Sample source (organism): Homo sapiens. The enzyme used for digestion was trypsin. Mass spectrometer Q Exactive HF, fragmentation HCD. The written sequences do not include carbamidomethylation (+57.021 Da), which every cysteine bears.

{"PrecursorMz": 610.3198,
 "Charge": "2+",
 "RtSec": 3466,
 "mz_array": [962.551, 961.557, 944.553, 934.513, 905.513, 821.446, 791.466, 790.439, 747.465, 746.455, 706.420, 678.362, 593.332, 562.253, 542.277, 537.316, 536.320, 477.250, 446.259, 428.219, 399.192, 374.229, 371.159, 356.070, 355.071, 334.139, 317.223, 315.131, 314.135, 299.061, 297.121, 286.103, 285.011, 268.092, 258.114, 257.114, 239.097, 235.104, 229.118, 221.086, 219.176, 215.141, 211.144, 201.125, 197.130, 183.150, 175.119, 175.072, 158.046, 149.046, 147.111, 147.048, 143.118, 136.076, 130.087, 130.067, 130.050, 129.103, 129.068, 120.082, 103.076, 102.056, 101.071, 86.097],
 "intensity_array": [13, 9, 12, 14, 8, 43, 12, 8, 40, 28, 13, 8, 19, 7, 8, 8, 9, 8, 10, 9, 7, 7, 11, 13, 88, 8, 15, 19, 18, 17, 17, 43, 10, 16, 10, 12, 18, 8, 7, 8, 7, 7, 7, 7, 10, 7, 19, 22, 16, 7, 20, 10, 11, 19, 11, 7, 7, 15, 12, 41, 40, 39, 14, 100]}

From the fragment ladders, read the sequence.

Precursor record: m/z 610.3198 | charge 2+ | neutral mass 1218.625 Da.

y-ion series, C-terminus onward, starting at 19.018 (water plus a proton):
y1 147.111: +128.093 = K
y3 317.223: +170.112 = possibly A + V, or G + L/I (order not shown)
y4 446.259: +129.036 = E
y5 593.332: +147.073 = F
y6 706.420: +113.088 = L/I
y7 821.446: +115.026 = D
y8 934.513: +113.067 = L/I
How far from the last y ion to MH+? 285.12 = residues left unassigned

b series (read from the N-terminus; start 1.007, a proton):
b1 158.046: +157.039 = E with the terminal +27.99
b2 286.103: +128.057 = Q
b3 399.192: +113.089 = L/I

From these steps alone: [+27.9949]-EQLDLFE{170.112}K. Leu and Ile weigh the same, so both are written L.

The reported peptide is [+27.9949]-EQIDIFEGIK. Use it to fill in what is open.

GI accounts for the 170.112 gap (calc. 170.106).
Whole peptide: calculated 1218.613 Da, measured 1218.625.

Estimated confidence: 0.90
Interpreted peaks: imm L/I = 86.10 | imm Q = 101.07 | imm E = 102.06 | imm F = 120.08 | y1-H2O = 129.10 | a1 = 130.05 | y1-NH3 = 130.09 | y1 = 147.11 | b1 = 158.05 | b2-H2O = 268.09 | b2 = 286.10 | y3 = 317.22 | int. FEG = 334.14 | b3 = 399.19 | y4 = 446.26 | y5 = 593.33 | y6 = 706.42 | y7 = 821.45 | y8 = 934.51